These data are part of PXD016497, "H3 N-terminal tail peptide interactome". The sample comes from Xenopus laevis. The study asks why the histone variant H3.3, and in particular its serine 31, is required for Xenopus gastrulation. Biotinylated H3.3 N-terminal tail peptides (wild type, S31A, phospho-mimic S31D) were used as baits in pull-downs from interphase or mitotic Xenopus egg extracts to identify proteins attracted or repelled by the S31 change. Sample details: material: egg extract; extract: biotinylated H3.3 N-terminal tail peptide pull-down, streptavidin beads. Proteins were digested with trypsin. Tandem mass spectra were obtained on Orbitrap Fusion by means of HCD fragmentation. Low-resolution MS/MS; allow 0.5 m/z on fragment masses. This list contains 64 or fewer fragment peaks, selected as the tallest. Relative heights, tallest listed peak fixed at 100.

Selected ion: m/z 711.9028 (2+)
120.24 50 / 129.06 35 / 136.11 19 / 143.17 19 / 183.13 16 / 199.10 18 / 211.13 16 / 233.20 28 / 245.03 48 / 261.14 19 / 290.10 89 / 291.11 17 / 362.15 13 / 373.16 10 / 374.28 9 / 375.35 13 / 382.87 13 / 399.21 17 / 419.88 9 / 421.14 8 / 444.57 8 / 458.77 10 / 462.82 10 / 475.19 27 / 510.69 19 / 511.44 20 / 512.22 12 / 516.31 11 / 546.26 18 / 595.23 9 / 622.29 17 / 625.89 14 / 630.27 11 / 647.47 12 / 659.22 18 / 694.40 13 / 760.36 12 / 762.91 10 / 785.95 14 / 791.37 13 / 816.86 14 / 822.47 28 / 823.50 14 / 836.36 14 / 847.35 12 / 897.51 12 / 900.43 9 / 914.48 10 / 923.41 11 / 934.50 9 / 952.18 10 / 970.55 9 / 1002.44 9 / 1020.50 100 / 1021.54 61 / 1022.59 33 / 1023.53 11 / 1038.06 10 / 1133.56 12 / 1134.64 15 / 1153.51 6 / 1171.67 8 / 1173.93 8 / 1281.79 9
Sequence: AAFLPTSIFLTNK
Chance of being right: 0.50
Next best: AAFLPTSLFLTNK, probability 0.50
I/L variants: identical fragment masses.
Precursor neutral mass: 1421.791 Da
Annotated peaks, assuming the first:
- 120.24: F immonium
- 129.06: y1-H2O
- 143.17: b2
- 261.14: y2
- 290.10: b3
- 362.15: y3
- 475.19: y4
- 622.29: y5
- 822.47: y7
- 823.50: y7 iso1
- 923.41: y8
- 1020.50: y9
- 1021.54: y9 iso1
- 1133.56: y10
- 1134.64: a11